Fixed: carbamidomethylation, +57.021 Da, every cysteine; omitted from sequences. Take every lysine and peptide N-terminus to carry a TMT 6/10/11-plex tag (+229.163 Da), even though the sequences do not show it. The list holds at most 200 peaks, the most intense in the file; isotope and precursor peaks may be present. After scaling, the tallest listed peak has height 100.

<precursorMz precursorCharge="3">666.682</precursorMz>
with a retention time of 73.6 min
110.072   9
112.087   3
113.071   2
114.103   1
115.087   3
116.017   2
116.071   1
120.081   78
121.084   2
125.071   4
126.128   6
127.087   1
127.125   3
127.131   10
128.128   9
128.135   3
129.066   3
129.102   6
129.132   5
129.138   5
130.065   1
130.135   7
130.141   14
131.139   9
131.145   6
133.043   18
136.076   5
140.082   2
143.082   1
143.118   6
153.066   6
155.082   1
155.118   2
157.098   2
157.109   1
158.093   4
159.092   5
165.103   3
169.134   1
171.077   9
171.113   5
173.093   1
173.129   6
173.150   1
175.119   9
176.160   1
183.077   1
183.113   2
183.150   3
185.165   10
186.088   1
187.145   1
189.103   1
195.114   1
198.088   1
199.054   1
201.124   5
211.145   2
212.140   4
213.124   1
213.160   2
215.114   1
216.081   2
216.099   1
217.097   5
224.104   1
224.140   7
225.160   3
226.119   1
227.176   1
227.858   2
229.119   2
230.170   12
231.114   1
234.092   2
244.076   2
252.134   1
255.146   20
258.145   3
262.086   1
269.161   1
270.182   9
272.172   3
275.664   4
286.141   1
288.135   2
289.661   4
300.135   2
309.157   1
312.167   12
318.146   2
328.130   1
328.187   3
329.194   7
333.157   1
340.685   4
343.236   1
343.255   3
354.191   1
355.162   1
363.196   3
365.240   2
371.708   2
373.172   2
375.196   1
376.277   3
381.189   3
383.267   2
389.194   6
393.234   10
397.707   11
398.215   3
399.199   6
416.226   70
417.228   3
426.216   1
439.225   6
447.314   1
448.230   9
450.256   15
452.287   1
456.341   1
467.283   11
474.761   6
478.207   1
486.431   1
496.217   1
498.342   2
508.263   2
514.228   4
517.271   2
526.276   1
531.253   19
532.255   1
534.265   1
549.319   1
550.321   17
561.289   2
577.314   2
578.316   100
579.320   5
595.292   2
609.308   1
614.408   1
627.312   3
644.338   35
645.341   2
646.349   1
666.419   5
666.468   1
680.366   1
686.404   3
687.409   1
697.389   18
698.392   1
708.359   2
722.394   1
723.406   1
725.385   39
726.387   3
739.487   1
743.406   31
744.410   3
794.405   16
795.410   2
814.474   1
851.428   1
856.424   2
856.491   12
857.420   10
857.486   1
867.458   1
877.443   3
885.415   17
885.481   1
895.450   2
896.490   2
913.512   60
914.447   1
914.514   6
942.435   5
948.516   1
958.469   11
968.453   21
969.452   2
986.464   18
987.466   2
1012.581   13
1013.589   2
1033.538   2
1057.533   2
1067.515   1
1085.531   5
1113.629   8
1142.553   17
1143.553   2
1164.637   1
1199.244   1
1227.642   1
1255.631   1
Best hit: YGQFCTVGLVIDSGPR
ID confidence: 0.99
Elemental formula: C86[13C]4H141N22[15N]O26S; Matched intensity: 79%; Protein: Mitochondrial-processing peptidase subunit alpha (Mppa, Q7K3W2); Protein positions: 111-126; Protein's organism: Drosophila melanogaster; Measured neutral mass: 1997.024 Da; Residues the ladder does not order: none
Assigned peaks:
  112.087 R-NH3 immonium
  120.081 F immonium
  121.084 F immonium isotope
  126.128 reporter
  127.087 internal GP-CO
  127.125 reporter
  127.131 reporter
  128.128 reporter
  128.135 reporter
  129.102 internal VG-CO
  129.132 reporter
  129.138 reporter
  130.135 reporter
  130.141 reporter
  131.139 reporter
  131.145 reporter
  133.043 C(cam) immonium
  136.076 Y immonium
  143.118 internal GL-CO
  155.082 internal GP
  157.098 internal VG
  157.109 y1-H2O
  158.093 y1-NH3
  165.103 y3^2
  171.113 internal GL
  173.129 internal TV-CO
  175.119 y1
  183.113 internal TV-H2O
  185.165 internal LV-CO
  186.088 internal GQ
  201.124 internal TV
  213.160 internal LV
  229.119 internal ID
  230.170 cleaved tag
  234.092 internal CT-CO
  244.076 internal CT-H2O
  255.146 y2-NH3
  258.145 internal TVG
  262.086 internal CT
  270.182 internal VGL
  272.172 y2
  312.167 y3-NH3
  328.187 internal VID
  329.194 y3
  333.157 internal GQF
  365.240 a1
  373.172 internal IDSG
  383.267 internal GLVI
  393.234 b1
  398.215 y4-H2O
  399.199 y4-NH3
  416.226 y4
  417.228 y4 isotope
  450.256 b2
  514.228 y5-NH3
  531.253 y5
  532.255 y5 isotope
  550.321 a3
  561.289 b3-NH3
  578.316 b3
  579.320 b3 isotope
  627.312 y6-NH3
  644.338 y6
  645.341 y6 isotope
  646.349 y6 2nd isotope
  697.389 a4
  698.392 a4 isotope
  708.359 b4-NH3
  725.385 b4
  726.387 b4 isotope
  743.406 y7
  744.410 y7 isotope
  794.405 y15-H2O^2
  856.491 y8
  857.420 a5
  885.415 b5
  896.490 y9-NH3
  913.512 y9
  914.514 y9 isotope
  958.469 a6
  968.453 b6-H2O
  969.452 b6-H2O isotope
  986.464 b6
  987.466 b6 isotope
  1012.581 y10
  1013.589 y10 isotope
  1057.533 a7
  1067.515 b7-H2O
  1085.531 b7
  1113.629 y11
  1142.553 b8
  1143.553 b8 isotope
  1227.642 a9
  1255.631 b9

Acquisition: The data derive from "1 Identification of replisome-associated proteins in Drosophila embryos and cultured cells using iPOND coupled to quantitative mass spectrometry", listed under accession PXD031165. Origin (species): Drosophila melanogaster. Experimental condition: extract: iPOND streptavidin pull-down of EdU-labelled nascent chromatin; multiplexed conditions: EdU pulse and thymidine chase replicates. Digest: trypsin. Fragmentation | HCD.